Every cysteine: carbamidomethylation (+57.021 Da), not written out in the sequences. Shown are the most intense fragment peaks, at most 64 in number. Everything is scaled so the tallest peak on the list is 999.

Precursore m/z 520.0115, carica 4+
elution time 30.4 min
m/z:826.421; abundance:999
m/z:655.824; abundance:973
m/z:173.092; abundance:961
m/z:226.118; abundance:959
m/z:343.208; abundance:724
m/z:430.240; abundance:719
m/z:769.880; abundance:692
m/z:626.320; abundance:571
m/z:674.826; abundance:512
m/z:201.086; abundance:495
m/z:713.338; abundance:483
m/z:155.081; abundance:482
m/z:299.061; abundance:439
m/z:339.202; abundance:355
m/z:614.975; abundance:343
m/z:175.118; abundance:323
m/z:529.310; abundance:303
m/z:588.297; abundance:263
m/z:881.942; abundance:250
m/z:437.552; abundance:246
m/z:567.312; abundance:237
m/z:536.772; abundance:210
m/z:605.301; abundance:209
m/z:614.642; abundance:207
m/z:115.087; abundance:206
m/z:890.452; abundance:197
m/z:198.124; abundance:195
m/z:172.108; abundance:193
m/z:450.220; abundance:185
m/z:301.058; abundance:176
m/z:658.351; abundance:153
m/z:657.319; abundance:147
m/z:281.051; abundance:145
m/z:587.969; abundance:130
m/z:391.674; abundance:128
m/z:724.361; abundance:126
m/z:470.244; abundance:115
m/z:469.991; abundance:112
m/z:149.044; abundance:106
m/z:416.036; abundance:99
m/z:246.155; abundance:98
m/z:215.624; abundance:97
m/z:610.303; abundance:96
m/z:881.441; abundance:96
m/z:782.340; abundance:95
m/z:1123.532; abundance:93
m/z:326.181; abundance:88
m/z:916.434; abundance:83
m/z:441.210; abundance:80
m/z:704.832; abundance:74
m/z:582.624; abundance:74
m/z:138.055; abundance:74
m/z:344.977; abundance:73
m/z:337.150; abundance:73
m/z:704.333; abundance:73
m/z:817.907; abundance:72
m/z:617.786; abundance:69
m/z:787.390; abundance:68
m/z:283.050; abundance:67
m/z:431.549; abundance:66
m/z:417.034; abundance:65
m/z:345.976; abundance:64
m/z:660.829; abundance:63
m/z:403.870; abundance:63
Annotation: {"175.118": "y1+", "246.155": "y2+", "343.208": "y3+", "172.108": "y3++", "430.240": "y4+", "215.624": "y4++", "529.310": "y5+", "658.351": "y6+", "787.390": "y7+", "916.434": "y8+", "536.772": "y9++", "605.301": "y10++", "403.870": "y10+++", "655.824": "y11++", "437.552": "y11+++", "713.338": "y12++", "769.880": "y13++", "826.421": "y14++", "890.452": "y15++", "626.320": "y16+++", "469.991": "y16++++", "201.086": "b2+", "326.181": "y3-NH3+", "704.333": "y12-H2O++", "817.907": "y14-NH3++", "881.441": "y15-H2O++", "881.942": "y15-NH3++", "173.092": "a2+", "198.124": "int PQ-CO", "226.118": "int PQ", "339.202": "int PQL", "567.312": "int PQLLD", "470.244": "y16++++ iso1", "704.832": "y12-H2O++ iso1"}
Best hit: AEPQLLDTHREEEVSPAR
Chance of being right: 0.99
PTMs: none
Protein's organism: Homo sapiens

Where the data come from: The sample originates from Homo sapiens. Tandem mass spectra were obtained by HCD.